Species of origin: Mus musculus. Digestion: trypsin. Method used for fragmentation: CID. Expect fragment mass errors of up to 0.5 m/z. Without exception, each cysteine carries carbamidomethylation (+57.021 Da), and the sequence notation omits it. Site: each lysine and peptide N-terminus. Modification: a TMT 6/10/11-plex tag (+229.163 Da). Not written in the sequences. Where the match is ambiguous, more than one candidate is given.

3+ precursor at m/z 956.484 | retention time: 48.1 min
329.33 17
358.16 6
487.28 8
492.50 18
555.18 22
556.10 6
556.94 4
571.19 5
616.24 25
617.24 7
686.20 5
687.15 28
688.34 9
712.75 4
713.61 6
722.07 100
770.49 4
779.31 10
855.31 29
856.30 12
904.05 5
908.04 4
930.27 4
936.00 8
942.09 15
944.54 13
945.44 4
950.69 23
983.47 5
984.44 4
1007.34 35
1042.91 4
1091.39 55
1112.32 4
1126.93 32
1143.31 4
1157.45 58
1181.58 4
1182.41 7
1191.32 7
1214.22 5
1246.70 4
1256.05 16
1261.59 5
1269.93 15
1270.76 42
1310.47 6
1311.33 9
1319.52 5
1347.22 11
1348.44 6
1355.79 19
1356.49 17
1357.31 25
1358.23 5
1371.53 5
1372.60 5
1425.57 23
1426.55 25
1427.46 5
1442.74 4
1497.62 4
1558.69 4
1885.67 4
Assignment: QEEAPAPTQEDAGTTEAKPEPGR
Confidence: firm, 99%
Cleavages seen: 15 of 22
From protein: Serine/threonine-protein kinase WNK2 (Wnk2, Q3UH66)
Taxon: Mus musculus
Neutral mass: 2866.430 Da
Interpreted peaks: y5+ (555.18), y7+ +AK (983.47), y7++ (492.50), y11+ (1371.53), y11++ (686.20), y12+ +A (1442.74), y12++ (722.07), y13++ +D (779.31), y15++ +QE (908.04), y17++ +PT (1007.34), y18++ +A (1042.91), y19++ +P (1091.39), y20++ +A (1126.93), y22++ +EE (1256.05), b1+ +Q (358.16), b2+ +E (487.28), b3+ +E (616.24), b4+ +A (687.15), b6+ +PA (855.31), b9+ +PTQ (1181.58), b10+ +E (1310.47), b11+ +D (1425.57), b18++ (1157.45), b20++ +PE (1269.93), b22++ +PG (1347.22), y13-H2O++ (770.49), y22-H2O++ (1246.70), precursor-H2O+++ (950.69), y5+ M+1 (556.10), b3+ M+1 (617.24), b4+ M+1 (688.34), b6+ M+1 (856.30), y11+ M+1 (1372.60), b11+ M+1 (1426.55)